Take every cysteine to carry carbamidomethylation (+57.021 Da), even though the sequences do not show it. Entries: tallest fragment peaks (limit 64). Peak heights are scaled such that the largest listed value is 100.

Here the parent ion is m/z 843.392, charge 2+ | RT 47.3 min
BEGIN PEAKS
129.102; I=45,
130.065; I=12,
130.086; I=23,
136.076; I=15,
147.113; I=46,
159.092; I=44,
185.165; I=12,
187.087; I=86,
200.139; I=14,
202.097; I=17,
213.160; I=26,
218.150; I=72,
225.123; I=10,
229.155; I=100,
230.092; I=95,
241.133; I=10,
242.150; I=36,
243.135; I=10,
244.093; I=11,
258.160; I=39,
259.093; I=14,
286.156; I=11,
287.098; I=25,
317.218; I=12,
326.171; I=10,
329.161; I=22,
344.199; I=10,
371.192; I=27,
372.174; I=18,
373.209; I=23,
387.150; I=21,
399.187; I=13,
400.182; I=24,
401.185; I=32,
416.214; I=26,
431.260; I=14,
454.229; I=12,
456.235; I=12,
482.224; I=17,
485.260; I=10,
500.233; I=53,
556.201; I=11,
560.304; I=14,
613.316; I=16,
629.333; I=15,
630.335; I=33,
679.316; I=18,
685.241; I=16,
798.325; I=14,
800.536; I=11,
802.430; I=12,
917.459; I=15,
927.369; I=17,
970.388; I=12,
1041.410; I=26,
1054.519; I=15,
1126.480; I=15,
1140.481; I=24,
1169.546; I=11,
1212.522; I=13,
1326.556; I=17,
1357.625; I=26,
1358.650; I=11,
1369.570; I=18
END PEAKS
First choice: [Carbamyl]-WVSTDHDEIENVAK
Conf.: very strong, 99%
Competing matches: none close
PTMs: carbamylation on the N-terminus; Formula: C72H108N20O27; Calculated monoisotopic mass: 1684.7693 Da; Bonds covered: 11 of 13; Source protein: N-acylneuraminate cytidylyltransferase (CMAS, Q8NFW8); Position in protein: 89-102; Order not fixed by the main ion series: S3-T4, E8-I9
Annotated peaks: 129.102: y1-H2O, 130.086: y1-NH3, 147.113: y1, 159.092: immonium W, 200.139: y2-H2O, 202.097: a1, 218.150: y2, 230.092: b1, 317.218: y3, 329.161: b2, 372.174: int. EIE, 431.260: y4, 560.304: y5, 679.316: y12++, 802.430: y7, 917.459: y8, 1054.519: y9, 1126.480: b9, 1169.546: y10, 1357.625: y12, 1369.570: b11

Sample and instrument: In terms of species, the sample is from Homo sapiens. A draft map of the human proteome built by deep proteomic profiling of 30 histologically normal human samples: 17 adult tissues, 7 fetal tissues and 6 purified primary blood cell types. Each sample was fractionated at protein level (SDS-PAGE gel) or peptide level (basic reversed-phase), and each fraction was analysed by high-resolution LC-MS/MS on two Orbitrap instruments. Experimental condition: clinical group: histologically normal; time: adult; material: monocytes; extract: basic reversed-phase peptide fractionation; method: basic reversed-phase fractionation, LTQ Orbitrap Elite; fraction: 24. Acquired with HCD fragmentation.